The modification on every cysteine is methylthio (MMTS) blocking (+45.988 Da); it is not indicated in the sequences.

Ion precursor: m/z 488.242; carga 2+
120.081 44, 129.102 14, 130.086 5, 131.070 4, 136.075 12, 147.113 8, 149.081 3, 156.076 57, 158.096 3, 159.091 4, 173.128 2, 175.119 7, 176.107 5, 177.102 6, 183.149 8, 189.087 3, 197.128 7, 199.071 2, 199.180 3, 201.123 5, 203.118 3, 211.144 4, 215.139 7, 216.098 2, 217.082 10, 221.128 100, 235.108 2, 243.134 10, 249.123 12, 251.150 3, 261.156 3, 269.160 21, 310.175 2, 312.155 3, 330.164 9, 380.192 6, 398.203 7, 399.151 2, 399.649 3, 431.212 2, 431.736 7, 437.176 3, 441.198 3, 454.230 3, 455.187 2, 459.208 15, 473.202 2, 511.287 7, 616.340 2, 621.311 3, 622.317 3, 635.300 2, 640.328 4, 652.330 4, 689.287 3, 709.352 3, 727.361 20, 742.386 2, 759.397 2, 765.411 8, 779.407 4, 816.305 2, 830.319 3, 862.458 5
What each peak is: y1 +H 156.08, y2 +L 269.16, y3 +E 398.20, y4 +I 511.29, y5 +E 640.33, y6 +S 727.36, b2 +TF 249.12, y2-H2O 251.15, y3-H2O 380.19, y5-H2O 622.32, y6-H2O 709.35, a2 221.13, internal SE-CO 189.09, internal SE-H2O 199.07, internal EI-CO 215.14, internal SE 217.08, internal FS 235.11, internal EI 243.13, internal SEI-H2O 312.16, internal SEI 330.16, internal SEIE 459.21, Imm-F 120.08
Hits:
1) TFSEIELH (confident)
Modified residues: none
Molecular formula: C44H66N10O15
Share of listed intensity explained: 66%
Bonds covered: 6 of 7
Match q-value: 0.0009

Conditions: Biological source: Marchantia polymorpha. Protease used: trypsin. Acquisition: HCD on Orbitrap Exploris 480.